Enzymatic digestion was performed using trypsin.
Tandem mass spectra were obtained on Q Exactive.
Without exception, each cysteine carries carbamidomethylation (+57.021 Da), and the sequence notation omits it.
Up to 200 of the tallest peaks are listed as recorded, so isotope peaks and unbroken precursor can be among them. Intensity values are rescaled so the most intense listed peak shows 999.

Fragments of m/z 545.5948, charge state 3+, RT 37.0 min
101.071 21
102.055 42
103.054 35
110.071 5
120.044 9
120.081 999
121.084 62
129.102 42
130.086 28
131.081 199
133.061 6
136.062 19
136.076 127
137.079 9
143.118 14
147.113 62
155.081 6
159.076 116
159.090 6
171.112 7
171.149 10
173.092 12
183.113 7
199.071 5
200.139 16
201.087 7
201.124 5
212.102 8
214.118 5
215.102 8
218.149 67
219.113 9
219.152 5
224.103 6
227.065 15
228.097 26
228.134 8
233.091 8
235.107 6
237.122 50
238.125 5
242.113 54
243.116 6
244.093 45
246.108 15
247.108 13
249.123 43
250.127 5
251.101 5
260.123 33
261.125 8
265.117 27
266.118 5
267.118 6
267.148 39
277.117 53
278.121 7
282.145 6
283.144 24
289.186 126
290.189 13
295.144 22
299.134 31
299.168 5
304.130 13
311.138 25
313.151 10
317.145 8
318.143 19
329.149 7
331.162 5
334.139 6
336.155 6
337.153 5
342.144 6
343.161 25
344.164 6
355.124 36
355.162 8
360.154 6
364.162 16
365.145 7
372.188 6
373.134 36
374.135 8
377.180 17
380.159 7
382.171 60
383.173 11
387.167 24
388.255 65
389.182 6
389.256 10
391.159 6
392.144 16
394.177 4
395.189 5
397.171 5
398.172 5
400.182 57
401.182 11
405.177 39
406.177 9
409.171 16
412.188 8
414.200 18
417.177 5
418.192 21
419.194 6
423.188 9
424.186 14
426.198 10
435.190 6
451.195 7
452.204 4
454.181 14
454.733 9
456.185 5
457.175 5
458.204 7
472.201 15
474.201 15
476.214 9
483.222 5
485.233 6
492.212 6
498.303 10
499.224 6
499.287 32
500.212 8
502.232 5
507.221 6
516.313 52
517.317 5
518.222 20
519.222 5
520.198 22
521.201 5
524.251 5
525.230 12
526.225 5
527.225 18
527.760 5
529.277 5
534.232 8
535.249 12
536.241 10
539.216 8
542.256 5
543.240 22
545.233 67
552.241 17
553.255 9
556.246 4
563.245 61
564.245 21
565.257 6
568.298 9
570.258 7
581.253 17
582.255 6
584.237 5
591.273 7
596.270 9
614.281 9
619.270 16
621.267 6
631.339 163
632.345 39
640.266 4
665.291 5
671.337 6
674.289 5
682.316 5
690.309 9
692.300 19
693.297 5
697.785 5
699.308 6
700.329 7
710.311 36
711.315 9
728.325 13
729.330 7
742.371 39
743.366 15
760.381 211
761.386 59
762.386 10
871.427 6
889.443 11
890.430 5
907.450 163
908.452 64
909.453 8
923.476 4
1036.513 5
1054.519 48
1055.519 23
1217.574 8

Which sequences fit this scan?
SASATYFFEDQVAAK
Certainty: 0.99

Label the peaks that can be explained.
m/z 101.071: imm(Q)
m/z 102.055: imm(E)
m/z 120.081: imm(F)
m/z 121.084: imm(F) 13C
m/z 129.102: y1-H2O+
m/z 130.086: y1-NH3+
m/z 131.081: a2+
m/z 136.076: imm(Y)
m/z 137.079: imm(Y) 13C
m/z 143.118: internal-VA-CO
m/z 147.113: y1+
m/z 155.081: internal-AT-H2O
m/z 159.076: b2+
m/z 171.112: internal-VA
m/z 173.092: internal-AT
m/z 200.139: y2-H2O+
m/z 201.124: y2-NH3+
m/z 218.149: y2+
m/z 219.152: y2+ 13C
m/z 228.097: b3-H2O+
m/z 228.134: internal-QV
m/z 237.122: internal-TY-CO
m/z 238.125: internal-TY-CO 13C
m/z 242.113: internal-SAT-H2O
m/z 243.116: internal-SAT-H2O 13C
m/z 244.093: internal-DQ
m/z 246.108: b3+
m/z 247.108: internal-TY-H2O
m/z 249.123: internal-FE-CO
m/z 250.127: internal-FE-CO 13C
m/z 260.123: internal-SAT
m/z 261.125: internal-SAT 13C
m/z 265.117: internal-TY
m/z 266.118: internal-TY 13C
m/z 267.148: internal-FF-CO
m/z 277.117: internal-FE
m/z 278.121: internal-FE 13C
m/z 283.144: internal-YF-CO
m/z 289.186: y3+
m/z 290.189: y3+ 13C
m/z 295.144: internal-FF
m/z 299.134: b4-H2O+
m/z 311.138: internal-YF
m/z 317.145: b4+
m/z 318.143: internal-ATY-H2O
m/z 331.162: internal-ASAT
m/z 336.155: internal-ATY
m/z 343.161: internal-DQV
m/z 344.164: internal-DQV 13C
m/z 355.124: internal-EDQ-H2O
m/z 373.134: internal-EDQ
m/z 374.135: internal-FED-H2O
m/z 388.255: y4+
m/z 389.256: y4+ 13C
m/z 392.144: internal-FED
m/z 394.177: internal-TYF-H2O
m/z 400.182: b5-H2O+
m/z 401.182: b5-H2O+ 13C
m/z 406.177: internal-FFE-H2O
m/z 412.188: internal-TYF
m/z 414.200: internal-DQVA
m/z 418.192: b5+
m/z 419.194: b5+ 13C
m/z 423.188: internal-SATY
m/z 424.186: internal-FFE
m/z 458.204: internal-YFF
m/z 472.201: internal-EDQV
m/z 483.222: internal-ATYF
m/z 499.287: y5-NH3+
m/z 516.313: y5+
m/z 517.317: y5+ 13C
m/z 527.760: y9++
m/z 539.216: internal-FFED
m/z 563.245: b6-H2O+
m/z 564.245: b6-H2O+ 13C
m/z 581.253: b6+
m/z 582.255: b6+ 13C
m/z 631.339: y6+
m/z 632.345: y6+ 13C
m/z 700.329: a7+
m/z 710.311: b7-H2O+
m/z 711.315: b7-H2O+ 13C
m/z 728.325: b7+
m/z 729.330: b7+ 13C
m/z 742.371: y7-H2O+
m/z 760.381: y7+
m/z 761.386: y7+ 13C
m/z 762.386: y7+ 13C2
m/z 889.443: y8-H2O+
m/z 890.430: y8-NH3+
m/z 907.450: y8+
m/z 908.452: y8+ 13C
m/z 909.453: y8+ 13C2
m/z 1036.513: y9-H2O+
m/z 1054.519: y9+
m/z 1055.519: y9+ 13C
m/z 1217.574: y10+

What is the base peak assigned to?
The peak at m/z 120.081 belongs to imm(F), i.e. the immonium ion of phenylalanine.

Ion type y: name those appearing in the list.
y1, y2, y3, y4, y5, y6, y7, y8, y9 and y10.